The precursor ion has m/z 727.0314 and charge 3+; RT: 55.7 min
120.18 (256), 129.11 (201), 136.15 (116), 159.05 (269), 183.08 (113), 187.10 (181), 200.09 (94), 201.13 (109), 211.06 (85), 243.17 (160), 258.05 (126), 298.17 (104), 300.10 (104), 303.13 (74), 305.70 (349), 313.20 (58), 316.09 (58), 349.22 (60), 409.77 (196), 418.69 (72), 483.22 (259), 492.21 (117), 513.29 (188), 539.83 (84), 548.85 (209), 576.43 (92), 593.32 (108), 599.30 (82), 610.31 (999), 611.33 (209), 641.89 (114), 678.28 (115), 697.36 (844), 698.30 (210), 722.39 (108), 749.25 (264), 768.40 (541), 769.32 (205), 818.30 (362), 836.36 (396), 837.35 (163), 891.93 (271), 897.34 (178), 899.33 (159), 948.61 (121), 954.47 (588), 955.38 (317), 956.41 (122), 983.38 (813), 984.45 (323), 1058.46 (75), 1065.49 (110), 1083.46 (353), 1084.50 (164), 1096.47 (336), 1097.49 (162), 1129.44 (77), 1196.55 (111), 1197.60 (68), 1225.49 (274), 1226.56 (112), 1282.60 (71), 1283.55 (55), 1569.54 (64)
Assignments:
303.13,y3 +GAR
513.29,y5 +PL
610.31,y6 +P
305.70,y6 2+
697.36,y7 +S
349.22,y7 2+
768.40,y8 +A
897.34,y9 +E
954.47,y10 +G
1083.46,y11 +E
1196.55,y12 +L
599.30,y12 2+
678.28,b6
749.25,b7 +A
836.36,b8 +S
418.69,b8 2+
983.38,b9 +F
492.21,b9 2+
1096.47,b10 +L
548.85,b10 2+
1225.49,b11 +E
1282.60,b12 +G
641.89,b12 2+
1569.54,b15 +EAS
593.32,y6-NH3
1065.49,y11-H2O
818.30,b8-H2O
539.83,b10-H2O 2+
129.11,a1
611.33,y6 M+1
698.30,y7 M+1
769.32,y8 M+1
837.35,b8 M+1
955.38,y10 M+1
984.45,b9 M+1
1084.50,y11 M+1
1097.49,b10 M+1
1197.60,y12 M+1
1226.56,b11 M+1
1283.55,b12 M+1
Candidate sequences:
1. RFSASEASFLEGEASPPLGAR: 99%
Mods: none
Monoisotopic mass: 2178.0705 Da
Precursor error: +0.8 ppm
Bond coverage: 12 of 20
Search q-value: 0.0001
Protein match: Microtubule-associated serine/threonine-protein kinase 1 (Mast1, Q9R1L5)
Protein positions: 777-797
Taxon: Mus musculus
Measured neutral mass: 2178.072 Da
Residues whose order the peaks leave open: R1-E6, P17-L18, G19-R21

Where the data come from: Biological source: Mus musculus. Recorded for this sample: strain: Swiss; material: brain synaptic membrane fraction; time: postnatal day 15; extract: co-immunoprecipitation, on-bead tryptic digest. The digest was prepared with trypsin. Which instrument and fragmentation? Orbitrap Fusion and HCD. Fragments were measured at unit resolution, so match them within 0.5 m/z.